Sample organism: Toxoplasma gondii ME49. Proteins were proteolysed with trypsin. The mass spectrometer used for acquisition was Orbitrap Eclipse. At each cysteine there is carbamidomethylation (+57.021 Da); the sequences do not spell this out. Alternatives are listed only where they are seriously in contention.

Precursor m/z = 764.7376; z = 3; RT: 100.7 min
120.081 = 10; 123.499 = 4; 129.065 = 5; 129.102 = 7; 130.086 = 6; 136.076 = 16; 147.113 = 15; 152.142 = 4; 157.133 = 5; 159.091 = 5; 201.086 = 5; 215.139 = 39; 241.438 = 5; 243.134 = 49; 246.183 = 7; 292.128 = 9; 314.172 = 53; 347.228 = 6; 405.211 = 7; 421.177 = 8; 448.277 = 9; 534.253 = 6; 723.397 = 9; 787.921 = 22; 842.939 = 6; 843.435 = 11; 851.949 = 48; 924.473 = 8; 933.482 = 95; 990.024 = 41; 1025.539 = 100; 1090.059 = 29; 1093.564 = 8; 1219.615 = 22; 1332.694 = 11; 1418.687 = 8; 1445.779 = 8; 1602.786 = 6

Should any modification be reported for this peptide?
No, none to report.

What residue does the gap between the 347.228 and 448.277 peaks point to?
A residue mass of 101.048, that of threonine (T), matches the observed gap of 101.049.

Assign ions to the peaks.
mz,ion
147.113,y1
246.183,y2
347.228,y3
448.277,y4
1219.615,y10
1332.694,y11
1445.779,y12
723.397,y12 2+
787.921,y13 2+
851.949,y14 2+
933.482,y15 2+
990.024,y16 2+
1025.539,y17 2+
1090.059,y18 2+
243.134,b2
314.172,b3
129.102,y1-H2O
130.086,y1-NH3
842.939,y14-H2O 2+
843.435,y14-NH3 2+
924.473,y15-H2O 2+
215.139,a2
201.086,int(EA)
292.128,int(YQ)
405.211,int(LYQ)
534.253,int(LYQE)
136.076,Y immonium

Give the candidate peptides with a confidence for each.
IEALYQELLEIEREDTTVK
Match confidence: 0.99

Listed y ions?
y1, y2, y3, y4, y10, y11, y12, y13, y14, y15, y16, y17 and y18.

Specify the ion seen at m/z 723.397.
The ion observed at m/z 723.397 is y12 2+. It represents the last 12 residues (LLEIEREDTTVK), charge 2+.

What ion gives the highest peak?
m/z 1025.539 is identified as y17 2+, representing the last 17 residues (ALYQELLEIEREDTTVK), charge 2+.